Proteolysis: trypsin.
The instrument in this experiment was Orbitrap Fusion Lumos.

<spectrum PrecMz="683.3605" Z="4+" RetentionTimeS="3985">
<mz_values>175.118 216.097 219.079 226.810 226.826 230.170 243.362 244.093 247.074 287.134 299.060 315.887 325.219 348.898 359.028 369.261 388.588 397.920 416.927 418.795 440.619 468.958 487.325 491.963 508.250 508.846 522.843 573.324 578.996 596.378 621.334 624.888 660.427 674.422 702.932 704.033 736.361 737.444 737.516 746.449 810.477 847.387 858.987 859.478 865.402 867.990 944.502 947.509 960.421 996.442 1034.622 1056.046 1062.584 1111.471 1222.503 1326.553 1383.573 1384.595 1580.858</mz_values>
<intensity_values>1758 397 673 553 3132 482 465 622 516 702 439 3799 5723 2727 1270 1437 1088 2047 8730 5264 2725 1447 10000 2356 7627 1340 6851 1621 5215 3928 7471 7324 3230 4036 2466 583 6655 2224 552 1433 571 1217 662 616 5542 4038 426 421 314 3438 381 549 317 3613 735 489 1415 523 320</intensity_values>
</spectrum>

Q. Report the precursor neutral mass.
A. Applying (m/z − 1.00728) × 4 yields 2729.413 Da.

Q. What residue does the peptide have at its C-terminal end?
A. Arginine, i.e. R.

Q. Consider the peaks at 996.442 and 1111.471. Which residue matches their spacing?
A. The gap comes to 115.029. The residue that fits is aspartate (D), residue mass 115.027.

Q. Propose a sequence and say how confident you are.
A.
  (tmtpro)-K(tmtpro)VHAFGVGSQDMEDIGFER, probability 99%

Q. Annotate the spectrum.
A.
175.118  y_1
216.097  internal SQ
219.079  internal DM-28
244.093  internal QD
247.074  internal DM
287.134  y_2-17
325.219  b_3(3+)
348.898  b_4(3+)
369.261  b_1(2+)
397.920  b_5(3+)
416.927  b_6(3+)
418.795  b_2(2+)
468.958  b_8(3+)
487.325  b_3(2+)
508.250  y_4
522.843  b_4(2+)
578.996  b_11(3+)
596.378  b_5(2+)
621.334  y_5
624.888  b_6(2+)
674.422  b_7(2+)
702.932  b_8(2+)
704.033  b_14(3+)
736.361  y_6
737.444  b_9-18(2+)
737.516  b_1
746.449  b_9(2+)
810.477  b_10(2+)
847.387  y_7-18
858.987  b_11-18(2+)
859.478  b_11-17(2+)
865.402  y_7
867.990  b_11(2+)
996.442  y_8
1111.471  y_9
1222.503  y_10-17
1326.553  y_11
1383.573  y_12